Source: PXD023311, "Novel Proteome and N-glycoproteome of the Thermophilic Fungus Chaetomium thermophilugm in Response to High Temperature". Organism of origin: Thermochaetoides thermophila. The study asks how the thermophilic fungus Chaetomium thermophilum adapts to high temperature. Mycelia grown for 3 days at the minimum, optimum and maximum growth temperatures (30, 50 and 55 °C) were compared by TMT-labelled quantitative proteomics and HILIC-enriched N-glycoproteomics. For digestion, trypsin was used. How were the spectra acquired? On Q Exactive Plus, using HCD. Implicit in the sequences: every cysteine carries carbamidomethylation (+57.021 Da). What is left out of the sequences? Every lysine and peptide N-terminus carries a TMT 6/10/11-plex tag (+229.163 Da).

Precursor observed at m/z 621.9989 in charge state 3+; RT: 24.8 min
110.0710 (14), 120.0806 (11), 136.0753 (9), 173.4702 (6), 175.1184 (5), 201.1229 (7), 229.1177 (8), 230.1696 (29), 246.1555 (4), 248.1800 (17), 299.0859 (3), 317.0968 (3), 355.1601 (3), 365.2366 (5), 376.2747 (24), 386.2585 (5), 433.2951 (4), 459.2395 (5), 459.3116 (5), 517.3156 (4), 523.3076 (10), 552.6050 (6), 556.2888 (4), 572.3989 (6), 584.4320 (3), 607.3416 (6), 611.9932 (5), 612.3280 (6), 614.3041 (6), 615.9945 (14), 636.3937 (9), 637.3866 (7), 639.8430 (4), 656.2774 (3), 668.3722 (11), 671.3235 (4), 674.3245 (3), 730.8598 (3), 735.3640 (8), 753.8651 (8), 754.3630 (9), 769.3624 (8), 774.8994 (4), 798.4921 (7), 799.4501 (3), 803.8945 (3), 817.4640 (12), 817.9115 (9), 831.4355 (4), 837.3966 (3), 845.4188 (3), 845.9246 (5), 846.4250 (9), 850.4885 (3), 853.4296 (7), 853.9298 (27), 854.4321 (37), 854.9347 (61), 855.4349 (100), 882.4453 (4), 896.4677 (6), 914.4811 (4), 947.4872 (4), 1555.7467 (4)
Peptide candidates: not identified
Neutral mass: 1862.975 Da